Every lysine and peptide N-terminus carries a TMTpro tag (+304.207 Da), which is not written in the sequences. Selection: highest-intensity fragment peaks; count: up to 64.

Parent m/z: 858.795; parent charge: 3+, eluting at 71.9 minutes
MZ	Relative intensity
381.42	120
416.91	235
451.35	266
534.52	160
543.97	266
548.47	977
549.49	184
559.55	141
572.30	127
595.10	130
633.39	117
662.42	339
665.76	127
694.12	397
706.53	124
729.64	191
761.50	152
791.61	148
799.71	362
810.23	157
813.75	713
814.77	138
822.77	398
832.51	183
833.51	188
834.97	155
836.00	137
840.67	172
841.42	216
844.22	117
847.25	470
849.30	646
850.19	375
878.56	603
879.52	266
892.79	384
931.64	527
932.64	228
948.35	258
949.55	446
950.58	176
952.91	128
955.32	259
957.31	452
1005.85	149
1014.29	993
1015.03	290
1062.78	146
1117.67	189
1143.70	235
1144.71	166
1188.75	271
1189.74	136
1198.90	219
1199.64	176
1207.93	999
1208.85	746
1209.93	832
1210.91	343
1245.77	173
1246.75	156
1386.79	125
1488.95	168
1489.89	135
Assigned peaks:
451.35 y1
548.47 y2
662.42 y3
791.61 y4
878.56 y5
949.55 y6
543.97 y7²⁺
1143.70 y8
665.76 y9²⁺
1386.79 y10
694.12 y10²⁺
729.64 y11²⁺
822.77 y12²⁺
534.52 b2
633.39 b3
761.50 b4
381.42 b4²⁺
832.51 b5
931.64 b6
1117.67 b7
559.55 b7²⁺
1188.75 b8
595.10 b8²⁺
1245.77 b9
1488.95 b11
813.75 b12²⁺
849.30 b13²⁺
892.79 b14²⁺
957.31 b15²⁺
1014.29 b16²⁺
1062.78 b17²⁺
549.49 y2 iso1
879.52 y5 iso1
932.64 b6 iso1
950.58 y6 iso1
1144.71 y8 iso1
1189.74 b8 iso1
1246.75 b9 iso1
1489.89 b11 iso1
Sequence: TQVQAVWAGWGHASENPK
Est. probability: 0.99
Elemental formula: C104[13C]14H178N28[15N]4O32
Calculated mass: 2573.3636 Da
Cleavages seen: 16 of 17
Neutral mass: 2573.363 Da
Order not shown by the fragments: T1-Q2

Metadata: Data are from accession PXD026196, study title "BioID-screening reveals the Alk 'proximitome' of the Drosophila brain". In terms of species, the sample is from Drosophila melanogaster. The study maps proteins in proximity to the receptor tyrosine kinase Alk in the Drosophila larval brain by in vivo proximity labelling with BirA*, TurboID and miniTurbo fused to endogenous Alk via CRISPR/Cas9 knock-in. Biotinylated proteins were enriched on streptavidin and quantified by multiplexed TMTpro LC-MS/MS against control brains. Conditions of this sample: material: larval brain; extract: streptavidin pull-down of biotinylated proteins. Proteins were proteolysed with trypsin. Mass spectrometer: Orbitrap Fusion Lumos. Fragmentation method: CID. Fragments were measured at unit resolution, so match them within 0.5 m/z.